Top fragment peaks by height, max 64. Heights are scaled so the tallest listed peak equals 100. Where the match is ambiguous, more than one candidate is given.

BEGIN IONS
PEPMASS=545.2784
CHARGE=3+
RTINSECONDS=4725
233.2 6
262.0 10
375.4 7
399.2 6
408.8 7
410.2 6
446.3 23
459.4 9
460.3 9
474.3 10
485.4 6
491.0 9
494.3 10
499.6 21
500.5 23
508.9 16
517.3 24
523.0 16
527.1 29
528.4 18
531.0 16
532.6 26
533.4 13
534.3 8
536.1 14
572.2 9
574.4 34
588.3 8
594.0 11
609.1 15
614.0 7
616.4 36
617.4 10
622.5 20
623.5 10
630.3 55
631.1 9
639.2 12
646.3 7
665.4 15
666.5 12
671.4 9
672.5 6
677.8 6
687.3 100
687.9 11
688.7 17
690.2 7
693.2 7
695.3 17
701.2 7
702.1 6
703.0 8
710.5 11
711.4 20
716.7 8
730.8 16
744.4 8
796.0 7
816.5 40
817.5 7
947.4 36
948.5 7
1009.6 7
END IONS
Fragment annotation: [(262.0, "y2"), (375.4, "y3"), (408.8, "b7++"), (446.3, "y4"), (459.4, "b4"), (474.3, "y8++ or b8++"), (531.0, "b9++"), (572.2, "b5"), (574.4, "y5"), (588.3, "y10++"), (630.3, "b11++"), (677.8, "b12-H2O++"), (687.3, "y6 or b6"), (695.3, "y12++"), (744.4, "b13++"), (816.5, "b7"), (817.5, "b7 isotope"), (947.4, "y8 or b8")]
Possible sequences:
#1 IMVDLDEMIQALDK	confident
Modifications: none
Elemental formula: C70H120N16O24S2
Mass error: +1.9 ppm
Intensity explained: 41%
Bonds covered: 9 of 13
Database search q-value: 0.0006
Organism: Butyrivibrio fibrisolvens
Residues whose order the peaks leave open: I1-M2, V3-D4, D6-E7, M8-I9

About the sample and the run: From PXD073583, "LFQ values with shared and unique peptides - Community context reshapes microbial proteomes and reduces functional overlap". Protease for the digest: trypsin. Fragmentation was done with CID. Low-resolution MS/MS; allow 0.5 m/z on fragment masses.